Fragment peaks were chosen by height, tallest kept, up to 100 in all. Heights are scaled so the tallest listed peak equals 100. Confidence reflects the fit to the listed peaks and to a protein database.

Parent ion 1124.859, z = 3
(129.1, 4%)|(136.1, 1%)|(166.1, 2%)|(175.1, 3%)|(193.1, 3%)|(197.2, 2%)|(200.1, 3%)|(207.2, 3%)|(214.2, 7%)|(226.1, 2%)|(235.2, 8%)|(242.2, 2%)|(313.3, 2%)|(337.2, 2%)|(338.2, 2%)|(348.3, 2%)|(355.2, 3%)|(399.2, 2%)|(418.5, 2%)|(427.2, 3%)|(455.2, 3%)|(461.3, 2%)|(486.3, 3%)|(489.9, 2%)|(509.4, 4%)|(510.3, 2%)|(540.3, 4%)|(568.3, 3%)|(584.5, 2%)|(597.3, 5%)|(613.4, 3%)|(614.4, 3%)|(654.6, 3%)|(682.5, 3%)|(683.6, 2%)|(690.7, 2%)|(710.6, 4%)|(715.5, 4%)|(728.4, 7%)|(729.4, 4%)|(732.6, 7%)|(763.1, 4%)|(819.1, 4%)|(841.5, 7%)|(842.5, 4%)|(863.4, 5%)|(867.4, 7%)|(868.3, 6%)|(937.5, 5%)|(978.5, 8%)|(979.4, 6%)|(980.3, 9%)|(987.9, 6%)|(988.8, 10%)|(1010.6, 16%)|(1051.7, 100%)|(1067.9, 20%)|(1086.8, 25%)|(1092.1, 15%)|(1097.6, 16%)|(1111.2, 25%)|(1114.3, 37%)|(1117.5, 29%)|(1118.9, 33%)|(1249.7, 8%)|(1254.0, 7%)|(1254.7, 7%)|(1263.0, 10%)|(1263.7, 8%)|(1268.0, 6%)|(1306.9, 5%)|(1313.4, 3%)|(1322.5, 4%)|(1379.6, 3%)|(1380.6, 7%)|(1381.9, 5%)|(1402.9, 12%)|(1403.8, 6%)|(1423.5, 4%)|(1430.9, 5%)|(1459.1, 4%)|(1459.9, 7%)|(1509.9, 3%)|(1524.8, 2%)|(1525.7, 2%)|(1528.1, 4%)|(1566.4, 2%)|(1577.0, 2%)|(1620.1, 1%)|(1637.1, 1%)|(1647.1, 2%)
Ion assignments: 136.1 = imm(Y) | 175.1 = y1 | 193.1 = a2 | 399.2 = y3 | 455.2 = b4 | 486.3 = y4 | 568.3 = b5 | 614.4 = y6 | 728.4 = y7 | 729.4 = y7 13C | 841.5 = y8 | 842.5 = y8 13C | 978.5 = y9 | 979.4 = y9 13C | 988.8 = b18-H2O++ | 1051.7 = y28+++ | 1118.9 = precursor-H2O+++ | 1379.6 = y12 | 1402.9 = y25++ | 1459.9 = y26++
ID: GYPHLCSICDLPVHSNKEWSQHINGASHSR (confidence 0.99)
Mods: none
Theoretical neutral mass: 3371.5676 Da
Bonds covered: 11 of 29
From protein: Matrin-3 (MATR3, P43243)
Taxon: Homo sapiens

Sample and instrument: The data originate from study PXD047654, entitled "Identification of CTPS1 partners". Species: Homo sapiens. Conditions of this sample: strain: HEK293T; material: cells; extract: GFP-Trap immunoprecipitate, on-bead tryptic digest. Proteolysis was carried out with trypsin. Recorded with HCD fragmentation (instrument: Orbitrap Fusion). The fragment scans are low resolution (about ±0.5 m/z).